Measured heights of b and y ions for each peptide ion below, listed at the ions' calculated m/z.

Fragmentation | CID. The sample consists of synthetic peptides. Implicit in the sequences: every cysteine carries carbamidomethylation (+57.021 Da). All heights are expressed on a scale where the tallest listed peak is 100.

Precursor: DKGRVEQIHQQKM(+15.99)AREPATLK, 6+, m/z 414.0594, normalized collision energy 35
147.113	10	y_1
151.079	1	b_3++
153.089	1	b_4+++
181.126	4	y_3++
186.112	1	b_5+++
216.644	1	y_4++
229.126	3	b_6+++
229.130	3	b_4++
244.129	4	b_2
260.197	11	y_2
265.171	2	y_5++
272.164	1	y_7+++
278.664	1	b_5++
301.151	3	b_3
309.507	1	b_8+++
329.692	4	y_6++
343.185	8	b_6++
344.855	10	y_9+++
355.193	17	b_9+++
397.879	100	b_10+++
407.214	7	b_7++
430.240	7	y_11+++
432.282	23	y_4
440.565	29	b_11+++
443.261	18	y_8++
472.926	20	y_12+++
483.264	37	b_12+++
516.779	21	y_9++
518.612	36	y_13+++
529.334	23	y_5
532.275	14	b_13+++
532.286	14	b_9++
555.955	98	b_14+++
556.307	98	y_14+++
556.320	98	b_5
580.826	4	y_10++
596.315	2	b_10++
598.993	4	y_15+++
607.988	2	b_15+++
644.856	2	y_11++
651.002	4	b_16+++
658.377	1	y_6
660.344	6	b_11++
683.353	2	b_17+++
707.032	19	b_18+++
708.885	2	y_12++
724.392	2	b_12++
727.064	1	y_18+++
740.715	1	b_19+++
777.414	1	y_13++
778.410	1	b_20+++
788.769	1	y_20+++
797.910	1	b_13++
813.421	1	b_7
814.478	1	y_7
833.428	1	b_14++
885.515	1	y_8
897.986	1	y_15++
911.479	1	b_15++
926.505	1	b_8
976.000	1	b_16++
1024.526	1	b_17++
1063.564	1	b_9
1160.646	1	y_10
1182.650	1	y_20++

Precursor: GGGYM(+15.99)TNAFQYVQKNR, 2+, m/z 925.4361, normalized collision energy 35
289.162	11	y_2
335.135	2	b_4
417.257	25	y_3
482.170	5	b_5
541.791	1	y_8++
545.315	69	y_4
577.309	1	y_9++
583.218	2	b_6
634.331	10	y_10++
644.384	52	y_5
684.855	13	y_11++
697.261	5	b_7
758.372	22	y_12++
768.298	7	b_8
781.359	1	b_14++
807.447	89	y_6
838.380	1	b_15++
839.904	12	y_13++
868.415	42	y_14++
896.925	13	y_15++
915.367	2	b_9
935.506	59	y_7
1043.425	8	b_10
1082.574	100	y_8
1153.611	55	y_9
1206.488	9	b_11
1267.654	44	y_10
1305.557	15	b_12
1368.702	43	y_11
1433.615	9	b_13
1515.737	5	y_12
1561.710	8	b_14
1675.753	6	b_15
1678.801	1	y_13

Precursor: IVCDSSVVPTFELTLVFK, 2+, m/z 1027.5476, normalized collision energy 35
294.181	1	y_2
373.190	1	b_3
393.250	1	y_3
488.217	2	b_4
506.334	1	y_4
549.316	3	y_9++
575.249	1	b_5
607.381	2	y_5
647.376	1	y_11++
662.281	1	b_6
720.465	3	y_6
740.427	1	y_13++
761.350	10	b_7
841.456	2	y_15++
849.508	4	y_7
860.418	25	b_8
921.471	4	y_16++
957.471	4	b_9
996.576	4	y_8
1058.519	1	b_10
1097.624	3	y_9
1194.677	100	y_10
1293.745	43	y_11
1334.630	1	b_12
1392.814	9	y_12
1447.714	1	b_13
1479.846	5	y_13
1548.761	1	b_14
1566.878	3	y_14
1661.845	4	b_15
1681.905	2	y_15
1760.914	1	b_16
1907.982	1	b_17

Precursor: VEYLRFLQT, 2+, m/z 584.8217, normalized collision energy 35
229.118	11	b_2
248.124	9	y_2
331.187	1	b_5++
361.208	2	y_3
389.235	2	y_6++
392.182	5	b_3
461.263	5	b_7++
470.766	7	y_7++
505.266	3	b_4
508.277	6	y_4
525.293	100	b_8++
535.287	1	y_8++
661.367	11	b_5
664.378	9	y_5
777.462	6	y_6
808.435	6	b_6
921.519	33	b_7
940.525	23	y_7
1049.578	6	b_8
1069.568	1	y_8

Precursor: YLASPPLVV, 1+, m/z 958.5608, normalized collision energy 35
277.155	1	b_2
330.239	1	y_3
348.192	1	b_3
427.292	3	y_4
435.224	1	b_4
524.344	96	y_5
532.277	2	b_5
611.376	26	y_6
629.329	1	b_6
682.413	8	y_7
742.413	20	b_7
795.497	1	y_8
841.482	100	b_8

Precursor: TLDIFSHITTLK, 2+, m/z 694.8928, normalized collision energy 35
215.139	8	b_2
260.197	4	y_2
330.166	42	b_3
356.721	1	y_6++
361.245	9	y_3
400.237	3	y_7++
443.250	9	b_4
462.292	22	y_4
464.250	1	b_8++
473.771	10	y_8++
514.774	1	b_9++
530.313	24	y_9++
565.298	1	b_10++
575.376	14	y_5
587.827	80	y_10++
590.318	6	b_5
621.840	1	b_11++
644.369	11	y_11++
677.350	17	b_6
712.435	22	y_6
799.467	67	y_7
814.409	7	b_7
927.493	24	b_8
946.536	100	y_8
1028.541	10	b_9
1059.620	20	y_9
1129.589	6	b_10
1174.647	41	y_10
1242.673	8	b_11
1287.731	1	y_11

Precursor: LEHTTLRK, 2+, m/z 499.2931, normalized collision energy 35
147.113	2	y_1
243.134	4	b_2
259.176	1	y_4++
303.214	2	y_2
309.700	4	y_5++
378.230	100	y_6++
380.193	10	b_3
416.298	6	y_3
426.240	26	b_7++
442.751	7	y_7++
481.241	54	b_4
517.346	16	y_4
582.288	3	b_5
618.393	26	y_5
695.372	2	b_6
755.452	21	y_6
851.473	6	b_7
884.495	4	y_7

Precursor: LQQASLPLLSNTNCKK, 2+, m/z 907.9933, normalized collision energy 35
275.208	1	y_2
370.208	2	b_3
435.238	1	y_3
441.246	2	b_4
528.278	2	b_5
539.290	1	y_9++
549.281	1	y_4
587.816	2	y_10++
641.362	7	b_6
644.358	1	y_11++
650.329	2	y_5
687.874	1	y_12++
723.393	2	y_13++
738.414	1	b_7
764.372	6	y_6
787.422	12	y_14++
851.404	22	y_7
851.451	22	y_15++
851.499	22	b_8
964.488	11	y_8
964.583	11	b_9
1051.615	1	b_10
1077.572	2	y_9
1165.658	1	b_11
1174.625	100	y_10
1266.705	1	b_12
1287.709	11	y_11
1374.741	14	y_12
1380.748	1	b_13
1445.778	8	y_13
1540.779	1	b_14
1573.837	4	y_14
1668.874	1	b_15

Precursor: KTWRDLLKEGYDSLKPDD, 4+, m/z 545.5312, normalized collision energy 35
191.448	1	b_4+++
230.150	1	b_2
249.072	7	y_2
267.485	1	b_6+++
286.669	4	b_4++
294.155	4	y_5++
305.180	1	b_7+++
337.671	10	y_6++
344.182	11	b_5++
346.124	91	y_3
347.878	3	b_8+++
395.185	8	y_7++
400.724	4	b_6++
409.900	3	b_10+++
416.229	5	b_3
422.866	5	y_11+++
457.266	38	b_7++
460.561	7	y_12+++
464.254	23	b_11+++
474.219	71	y_4
476.717	6	y_8++
505.227	7	y_9++
521.314	13	b_8++
531.607	27	b_13+++
569.302	14	b_14+++
572.330	2	b_4
585.835	7	b_9++
587.304	45	y_5
588.632	15	y_15+++
612.000	13	b_15+++
614.346	8	b_10++
633.796	20	y_11++
644.351	20	b_16+++
674.336	100	y_6
682.693	70	b_17+++
690.338	27	y_12++
695.878	16	b_11++
746.880	48	y_13++
753.391	23	b_12++
789.362	73	y_7
796.907	13	b_13++
800.441	2	b_6
804.394	8	y_14++
853.449	93	b_14++
882.444	1	y_15++
913.525	14	b_7
917.497	4	b_15++
952.426	5	y_8
966.023	1	b_16++
975.484	3	y_16++
1009.447	10	y_9
1023.536	1	b_17++
1041.620	1	b_8
1138.490	7	y_10
1170.663	1	b_9
1227.684	1	b_10
1266.585	1	y_11
1379.669	1	y_12

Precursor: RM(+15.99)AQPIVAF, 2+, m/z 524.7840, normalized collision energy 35
166.086	6	y_1
237.123	17	y_2
300.650	1	b_5++
304.144	1	b_2
336.192	5	y_3
357.192	3	b_6++
375.181	1	b_3
406.726	21	b_7++
442.245	100	b_8++
449.276	1	y_4
503.239	9	b_4
546.329	8	y_5
600.292	1	b_5
674.387	1	y_6
713.376	13	b_6
745.424	1	y_7
812.445	34	b_7
883.482	8	b_8
892.460	1	y_8

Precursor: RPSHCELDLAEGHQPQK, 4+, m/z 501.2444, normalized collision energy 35
147.113	4	y_1
160.089	1	b_4+++
171.100	5	b_3++
213.119	2	y_5+++
213.432	2	b_5+++
232.126	2	y_6+++
239.630	25	b_4++
250.645	1	y_4++
254.161	22	b_2
256.447	2	b_6+++
275.140	5	y_7+++
275.171	5	y_2
294.141	3	b_7+++
319.645	37	b_5++
332.484	1	b_8+++
336.514	1	y_9+++
341.193	13	b_3
347.685	73	y_6++
370.178	15	b_9+++
372.224	65	y_3
384.166	92	b_6++
412.206	16	y_7++
412.551	16	y_11+++
440.708	57	b_7++
447.725	17	y_8++
455.565	4	y_12+++
455.879	4	b_12+++
478.252	93	b_4
504.267	5	y_9++
544.251	57	b_14+++
554.764	100	b_9++
561.781	46	y_10++
576.602	13	b_15+++
583.606	12	y_15+++
590.282	66	b_10++
618.323	63	y_11++
619.288	40	b_16+++
637.342	23	y_5
638.283	16	b_5
654.804	42	b_11++
682.844	65	y_12++
683.314	65	b_12++
694.363	26	y_6
751.844	13	b_13++
762.859	53	y_13++
767.325	7	b_6
815.873	21	b_14++
823.406	14	y_7
831.389	2	y_14++
864.400	5	b_15++
874.905	1	y_15++
880.409	2	b_7
894.443	7	y_8
923.431	1	y_16++
995.436	7	b_8
1007.527	1	y_9
1108.520	3	b_9
1179.557	1	b_10
1235.638	1	y_11
1365.622	1	b_12

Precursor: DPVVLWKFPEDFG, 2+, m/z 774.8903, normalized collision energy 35
223.108	1	y_2
312.155	25	b_3
338.135	2	y_3
411.224	39	b_4
419.745	1	b_7++
420.200	1	y_7++
467.177	1	y_4
513.240	1	y_8++
524.308	61	b_5
541.805	1	b_9++
564.230	56	y_5
569.782	2	y_9++
606.327	2	b_10++
619.316	1	y_10++
663.840	20	b_11++
668.850	2	y_11++
710.387	67	b_6
711.298	69	y_6
717.377	3	y_12++
737.374	55	b_12++
838.482	20	b_7
839.393	73	y_7
985.551	61	b_8
1025.473	100	y_8
1082.603	2	b_9
1138.557	71	y_9
1211.646	9	b_10
1237.625	19	y_10
1326.673	12	b_11
1336.694	1	y_11
1433.746	1	y_12

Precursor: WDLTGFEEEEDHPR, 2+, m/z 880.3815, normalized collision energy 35
272.172	14	y_2
302.114	8	b_2
409.231	33	y_3
415.198	4	b_3
456.196	1	y_7++
516.245	5	b_4
520.718	1	y_8++
524.258	10	y_4
573.267	3	b_5
594.252	2	y_9++
622.763	14	y_10++
653.300	18	y_5
673.286	32	y_11++
729.828	100	y_12++
744.799	1	b_12++
782.343	25	y_6
787.342	16	y_13++
793.326	1	b_13++
849.378	13	b_7
911.385	31	y_7
978.420	5	b_8
1040.428	49	y_8
1107.463	5	b_9
1187.496	29	y_9
1236.505	3	b_10
1244.518	64	y_10
1345.566	31	y_11
1351.532	19	b_11
1458.650	4	y_12
1488.591	30	b_12
1573.677	1	y_13
1585.644	1	b_13